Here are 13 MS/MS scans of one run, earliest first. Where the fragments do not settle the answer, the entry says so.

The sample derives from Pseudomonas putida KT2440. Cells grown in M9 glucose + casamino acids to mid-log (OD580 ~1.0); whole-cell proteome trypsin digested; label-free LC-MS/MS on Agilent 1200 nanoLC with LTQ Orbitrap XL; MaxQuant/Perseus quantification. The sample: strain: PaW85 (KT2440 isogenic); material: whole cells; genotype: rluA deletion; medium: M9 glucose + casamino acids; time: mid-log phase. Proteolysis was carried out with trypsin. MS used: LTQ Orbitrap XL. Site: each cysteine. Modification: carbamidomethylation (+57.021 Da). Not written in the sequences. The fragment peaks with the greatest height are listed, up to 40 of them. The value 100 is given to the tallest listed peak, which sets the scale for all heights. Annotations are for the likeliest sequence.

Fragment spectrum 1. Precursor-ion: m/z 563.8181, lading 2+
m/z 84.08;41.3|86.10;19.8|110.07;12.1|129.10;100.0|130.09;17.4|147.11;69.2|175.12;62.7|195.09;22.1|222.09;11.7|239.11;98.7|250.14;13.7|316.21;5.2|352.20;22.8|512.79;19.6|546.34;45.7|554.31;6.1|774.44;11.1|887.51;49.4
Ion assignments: y1+ +K = 147.11, y6+ = 774.44, y7+ +L = 887.51, y8++ +H = 512.79, b2+ +TH = 239.11, b3+ +L = 352.20, y1-H2O+ = 129.10, y1-NH3+ = 130.09, precursor-H2O++ = 554.31, imm K-NH3 = 84.08, imm L/I = 86.10, imm H = 110.07
Hits:
  THLKQELEK isolated at M+1	80%
  THLKEELQK isolated at M+1	15%

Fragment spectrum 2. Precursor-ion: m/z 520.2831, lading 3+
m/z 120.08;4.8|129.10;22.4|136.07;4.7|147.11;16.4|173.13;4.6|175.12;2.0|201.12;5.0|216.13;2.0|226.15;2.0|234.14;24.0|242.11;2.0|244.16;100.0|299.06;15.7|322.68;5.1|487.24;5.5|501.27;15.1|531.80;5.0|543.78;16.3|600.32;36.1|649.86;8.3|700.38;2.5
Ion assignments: y1+ +R = 175.12, y5++ = 322.68, y8++ +VDD = 487.24, y9++ +I = 543.78, y10++ +L = 600.32, y11++ +V = 649.86, y12++ +T = 700.38, b3-H2O+ = 242.11
Hits:
  ASTVLIVDDQGQRR isolated at M+1	99%
Modifications: none; Bonds covered: 7 of 13

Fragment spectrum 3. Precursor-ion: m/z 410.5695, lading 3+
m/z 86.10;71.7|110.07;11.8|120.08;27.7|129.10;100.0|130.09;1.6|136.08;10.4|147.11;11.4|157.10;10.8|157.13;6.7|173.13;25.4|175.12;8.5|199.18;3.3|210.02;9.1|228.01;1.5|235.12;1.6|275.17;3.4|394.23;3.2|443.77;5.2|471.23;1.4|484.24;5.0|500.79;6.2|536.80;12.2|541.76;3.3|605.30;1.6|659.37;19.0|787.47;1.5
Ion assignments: y1+ +K = 147.11, y3+ +GA = 275.17, y7+ = 659.37, y8+ +K = 787.47, y8++ = 394.23, y9++ +V = 443.77, y11++ +AD = 536.80, b2+ +GV = 157.10, y1-NH3+ = 130.09, a2+ = 129.10, imm L/I = 86.10
Hits:
  GVADVKAALEGAK isolated at M+1	99%
Modifications: none; Bonds covered: 6 of 12

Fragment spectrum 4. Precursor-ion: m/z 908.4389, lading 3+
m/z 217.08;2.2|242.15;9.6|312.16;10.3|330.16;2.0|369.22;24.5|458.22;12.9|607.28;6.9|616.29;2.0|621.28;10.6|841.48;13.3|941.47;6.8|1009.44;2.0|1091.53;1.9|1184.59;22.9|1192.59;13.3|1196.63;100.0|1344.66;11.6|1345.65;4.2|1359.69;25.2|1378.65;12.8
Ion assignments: y9+ = 1091.53, y10+ +T = 1192.59, y11+ +W = 1378.65, b11++ = 616.29, b12+ +I = 1344.66, b11-H2O++ = 607.28
Hits:
  IELGRGQCSETIWTTDLSHEYVK isolated at M+1	50%
  IELGRGQ[Deamidated]CSETIWTTDLSHEYVK	10%
  other	40%

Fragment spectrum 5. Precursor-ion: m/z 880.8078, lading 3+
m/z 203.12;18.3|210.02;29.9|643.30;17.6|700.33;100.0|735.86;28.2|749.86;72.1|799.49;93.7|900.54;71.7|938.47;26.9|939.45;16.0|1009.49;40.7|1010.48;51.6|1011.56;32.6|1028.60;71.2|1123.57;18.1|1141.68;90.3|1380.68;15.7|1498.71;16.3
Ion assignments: y7+ = 799.49, y8+ +T = 900.54, y9+ +Q = 1028.60, y10+ +I = 1141.68, b12++ = 643.30, b13++ +N = 700.33, b14+ +V = 1498.71, b14++ = 749.86, y9-NH3+ = 1011.56, a2+ = 203.12
Hits:
  MVKGEKPDVDADNVIQTPVELITK isolated at M+1	90%
Modifications: none; Bonds covered: 6 of 23

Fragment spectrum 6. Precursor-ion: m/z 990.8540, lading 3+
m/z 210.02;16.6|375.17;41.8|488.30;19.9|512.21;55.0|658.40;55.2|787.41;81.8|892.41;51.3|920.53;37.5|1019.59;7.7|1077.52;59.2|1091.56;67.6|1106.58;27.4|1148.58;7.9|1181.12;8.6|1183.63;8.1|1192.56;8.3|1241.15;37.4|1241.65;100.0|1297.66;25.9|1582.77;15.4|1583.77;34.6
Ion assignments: y4+ = 488.30, y6+ +AV = 658.40, y8+ +YV = 920.53, y9+ +V = 1019.59, y19++ = 1091.56, y21++ +AI = 1183.63, b4+ = 375.17, b8+ = 787.41, b23++ = 1241.15, b23++ isotope = 1241.65
Hits:
  TAMAIDAIINQKDSGIFCVYVAVGQKR isolated at M+2	90%
Modifications: only the fixed ones; Bonds covered: 7 of 26

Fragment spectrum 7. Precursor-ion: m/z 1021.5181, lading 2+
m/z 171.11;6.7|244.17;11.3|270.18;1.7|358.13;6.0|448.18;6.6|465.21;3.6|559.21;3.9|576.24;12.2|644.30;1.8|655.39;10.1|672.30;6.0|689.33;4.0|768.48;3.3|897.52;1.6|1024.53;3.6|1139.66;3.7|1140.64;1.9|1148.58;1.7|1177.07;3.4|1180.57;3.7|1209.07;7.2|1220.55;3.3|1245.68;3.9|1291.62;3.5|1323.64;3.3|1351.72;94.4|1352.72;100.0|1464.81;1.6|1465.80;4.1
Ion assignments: y6+ = 655.39, y7+ +L = 768.48, y8+ +E = 897.52, y10+ +LE = 1139.66, y12+ +PD = 1351.72, y13+ +I = 1464.81, b4+ = 448.18, b5+ +Q = 576.24, b6+ +I = 689.33, b5-NH3+ = 559.21, b6-NH3+ = 672.30, int LG = 171.11, int NDQ = 358.13, y12+ isotope = 1352.72
Hits:
  FANDQIPDLEELGPLVNR isolated at M+2	90%
Modifications: none; Bonds covered: 7 of 17

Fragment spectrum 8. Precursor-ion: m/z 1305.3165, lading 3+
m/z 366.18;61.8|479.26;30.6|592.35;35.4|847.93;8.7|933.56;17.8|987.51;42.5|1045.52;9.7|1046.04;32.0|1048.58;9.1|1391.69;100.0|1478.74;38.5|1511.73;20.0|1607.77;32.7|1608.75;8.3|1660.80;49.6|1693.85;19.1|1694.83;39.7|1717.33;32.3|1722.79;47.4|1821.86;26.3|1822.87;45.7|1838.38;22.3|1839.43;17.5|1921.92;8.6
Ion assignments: y8+ = 933.56, y12+ = 1391.69, y13+ +S = 1478.74, y14+ +E = 1607.77, y15+ +D = 1722.79, y16+ +V = 1821.86, y27++ = 1511.73, y30++ +ANL = 1660.80, y31++ +I = 1717.33, y33++ +EL = 1838.38, b3+ +VHE = 366.18, b4+ +L = 479.26, b5+ +I = 592.35, b10+ = 1048.58, b15+ = 1694.83, b15++ = 847.93, b19++ = 1046.04, b18-H2O++ = 987.51, y16+ isotope = 1822.87
Hits:
  VHELIANLSADRQ[Deamidated]DMPSIVVDESPMDDQGIIALYR isolated at M+2	55%
  VHELIAN[Deamidated]LSADRQDMPSIVVDESPMDDQGIIALYR isolated at M+2	35%

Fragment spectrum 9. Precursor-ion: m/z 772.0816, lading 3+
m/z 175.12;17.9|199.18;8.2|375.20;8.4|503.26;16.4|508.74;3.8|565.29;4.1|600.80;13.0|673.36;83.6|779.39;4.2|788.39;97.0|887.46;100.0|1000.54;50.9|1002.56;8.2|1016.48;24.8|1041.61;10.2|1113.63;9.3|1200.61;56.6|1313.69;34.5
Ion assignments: y1+ +R = 175.12, y3+ +AE = 375.20, y4+ +Q = 503.26, y7+ +DGL = 788.39, y8+ +V = 887.46, y9+ +L = 1000.54, y10+ +L = 1113.63, b10+ = 1016.48, b10++ = 508.74, b11++ +L = 565.29, b12+ +A = 1200.61, b12++ = 600.80, b13+ +L = 1313.69
Hits:
  KVGTTGEEVDLALLVDGLQAER isolated at M+1	75%
  KVGTTGEDIDLALLVDGLQAER isolated at M+1	15%

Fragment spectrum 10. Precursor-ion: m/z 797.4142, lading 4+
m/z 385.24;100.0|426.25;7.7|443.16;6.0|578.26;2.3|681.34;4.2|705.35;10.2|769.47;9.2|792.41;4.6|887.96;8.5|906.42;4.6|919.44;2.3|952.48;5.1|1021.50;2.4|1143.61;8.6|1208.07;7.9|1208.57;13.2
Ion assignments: y6+ = 769.47, y6++ = 385.24, y15++ = 887.96, y16++ +E = 952.48, b4+ = 426.25, b10+ = 1143.61, b12++ +HE = 705.35, b16++ = 919.44, b21++ = 1208.07, precursor-NH3++++ = 792.41, int PFFAD = 578.26, b21++ isotope = 1208.57
Hits:
  RPTAQLLMTMHELEGEPFFADPREVLR isolated at M+3	30%
  RPTAQLLMTMHEIEGEPFFADPREVLR isolated at M+3	30%
  other	40%

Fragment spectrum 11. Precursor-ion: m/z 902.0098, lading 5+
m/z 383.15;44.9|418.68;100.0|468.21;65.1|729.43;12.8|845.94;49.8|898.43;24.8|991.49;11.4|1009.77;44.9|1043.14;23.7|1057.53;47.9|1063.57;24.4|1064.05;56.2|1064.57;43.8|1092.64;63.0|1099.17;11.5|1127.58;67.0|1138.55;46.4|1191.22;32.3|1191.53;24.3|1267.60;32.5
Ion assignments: y8+ = 991.49, y9+ +F = 1138.55, y10+ +E = 1267.60, b7++ = 383.15, b8++ +A = 418.68, b9++ +V = 468.21
Hits:
  HNFDGGHAVFELADGGHHDHMVNVDTSEVIEFMDAEIEKR isolated at M+1	40%
  HNFDGGHAVFELADGGHHDHMVN[Deamidated]VDTSEVIEFMDAEIEKR	15%
  other	45%

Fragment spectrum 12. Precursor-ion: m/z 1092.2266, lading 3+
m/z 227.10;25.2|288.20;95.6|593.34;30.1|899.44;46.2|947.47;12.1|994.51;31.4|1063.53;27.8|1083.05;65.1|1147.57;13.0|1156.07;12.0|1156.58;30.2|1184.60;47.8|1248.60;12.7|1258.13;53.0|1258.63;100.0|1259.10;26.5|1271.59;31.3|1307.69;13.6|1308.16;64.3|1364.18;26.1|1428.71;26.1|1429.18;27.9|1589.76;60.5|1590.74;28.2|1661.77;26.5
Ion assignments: y2+ +LR = 288.20, y17++ = 994.51, y20++ +SVH = 1156.07, y21++ +G = 1184.60, y22++ +F = 1258.13, y23++ +V = 1307.69, y20-NH3++ = 1147.57, b21-NH3++ = 1063.53, y20++ isotope = 1156.58, y22++ isotope = 1258.63
Hits:
  NGTTTALVFGSVHPESVNALFEEAERLDLR isolated at M+2	55%
  other	45%

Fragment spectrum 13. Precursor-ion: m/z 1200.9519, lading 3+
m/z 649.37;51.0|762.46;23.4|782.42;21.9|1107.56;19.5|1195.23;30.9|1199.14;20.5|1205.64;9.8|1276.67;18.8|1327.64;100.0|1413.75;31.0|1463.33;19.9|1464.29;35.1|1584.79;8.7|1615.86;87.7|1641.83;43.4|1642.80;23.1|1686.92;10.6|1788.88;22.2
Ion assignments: y5+ = 649.37, y6+ +L = 762.46, y10+ = 1205.64, y11+ +A = 1276.67, y14+ +PEL = 1615.86, y15+ +A = 1686.92, y21++ = 1199.14, y26++ = 1413.75
Hits:
  ATGCDAVVSLAASPGEKWLAPELASQLDLPLYTR isolated at M+1	60%
  other	40%